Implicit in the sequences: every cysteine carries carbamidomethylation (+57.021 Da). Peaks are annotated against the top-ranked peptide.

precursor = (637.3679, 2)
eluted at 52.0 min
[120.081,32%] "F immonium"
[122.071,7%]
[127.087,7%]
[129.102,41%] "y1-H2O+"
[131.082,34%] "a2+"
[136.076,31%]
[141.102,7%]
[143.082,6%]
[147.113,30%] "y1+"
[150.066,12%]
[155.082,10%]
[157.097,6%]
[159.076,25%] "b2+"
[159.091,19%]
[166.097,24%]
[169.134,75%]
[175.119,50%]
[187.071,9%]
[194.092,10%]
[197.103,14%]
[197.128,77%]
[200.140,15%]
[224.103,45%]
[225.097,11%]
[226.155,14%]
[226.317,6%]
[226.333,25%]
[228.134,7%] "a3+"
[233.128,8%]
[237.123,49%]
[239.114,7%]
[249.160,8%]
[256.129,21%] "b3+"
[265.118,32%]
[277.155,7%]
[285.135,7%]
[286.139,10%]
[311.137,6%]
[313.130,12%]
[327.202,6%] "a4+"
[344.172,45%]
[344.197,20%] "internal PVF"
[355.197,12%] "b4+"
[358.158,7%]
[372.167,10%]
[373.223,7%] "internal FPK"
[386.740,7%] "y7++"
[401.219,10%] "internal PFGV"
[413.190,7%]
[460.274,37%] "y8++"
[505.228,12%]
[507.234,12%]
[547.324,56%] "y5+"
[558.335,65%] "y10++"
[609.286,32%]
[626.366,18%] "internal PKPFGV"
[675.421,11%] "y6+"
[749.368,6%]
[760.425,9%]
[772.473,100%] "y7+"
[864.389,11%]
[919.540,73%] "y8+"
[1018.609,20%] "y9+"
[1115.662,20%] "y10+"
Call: SAPVFPKPFGVK, very high, 99%
Calculated monoisotopic mass: 1272.7230 Da
Precursor mass error: -1.4 ppm
Cleavages seen: 7 of 11
Protein match: ADP-ribosylhydrolase ARH1 (Adprh, Q02589)
Taxon: Rattus norvegicus
Neutral mass: 1272.721 Da

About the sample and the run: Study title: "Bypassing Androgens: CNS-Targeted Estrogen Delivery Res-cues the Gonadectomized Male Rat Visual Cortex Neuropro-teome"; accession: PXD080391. Derived from Rattus norvegicus. Conditions of this sample: strain: Brown Norway; material: visual cortex. The enzyme used for digestion was trypsin. MS instrument: Orbitrap Exploris 480.